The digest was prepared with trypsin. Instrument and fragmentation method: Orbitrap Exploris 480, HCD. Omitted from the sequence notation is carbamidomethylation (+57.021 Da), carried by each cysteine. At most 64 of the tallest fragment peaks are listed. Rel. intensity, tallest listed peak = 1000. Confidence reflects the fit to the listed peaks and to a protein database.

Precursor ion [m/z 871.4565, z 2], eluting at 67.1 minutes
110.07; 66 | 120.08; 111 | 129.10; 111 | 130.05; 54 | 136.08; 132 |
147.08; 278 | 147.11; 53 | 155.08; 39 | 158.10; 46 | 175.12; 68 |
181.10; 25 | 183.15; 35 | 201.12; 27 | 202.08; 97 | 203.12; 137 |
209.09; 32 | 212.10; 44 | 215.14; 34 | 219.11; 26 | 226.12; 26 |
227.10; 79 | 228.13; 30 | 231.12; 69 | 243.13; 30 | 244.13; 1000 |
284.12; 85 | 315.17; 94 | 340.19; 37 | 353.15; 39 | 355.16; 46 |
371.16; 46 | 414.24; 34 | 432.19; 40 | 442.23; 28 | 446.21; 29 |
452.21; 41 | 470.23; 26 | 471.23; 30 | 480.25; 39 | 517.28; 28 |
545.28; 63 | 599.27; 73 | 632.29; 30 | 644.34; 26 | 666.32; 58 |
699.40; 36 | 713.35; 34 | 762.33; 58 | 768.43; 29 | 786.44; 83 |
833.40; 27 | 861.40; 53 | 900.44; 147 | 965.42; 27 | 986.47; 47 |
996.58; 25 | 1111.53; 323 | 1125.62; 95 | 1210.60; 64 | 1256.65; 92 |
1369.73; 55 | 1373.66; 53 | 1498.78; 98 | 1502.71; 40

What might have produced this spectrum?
{"KIEVGTASPIEMIEPQ": 0.99}

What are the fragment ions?
* 244.13 = y2
* 147.08 = y1
* 1498.78 = b14
* 1125.62 = b11
* 1256.65 = b12
* 786.44 = b8
* 227.10 = y2-NH3
* 1369.73 = b13
* 130.05 = y1-NH3
* 355.16 = y3-H2O
* 340.19 = internal-PIE
* 699.40 = b7
* 713.35 = internal-PIEMIE
* 471.23 = internal-PIEM
* 768.43 = b8-H2O
* 226.12 = y2-H2O
* 996.58 = b10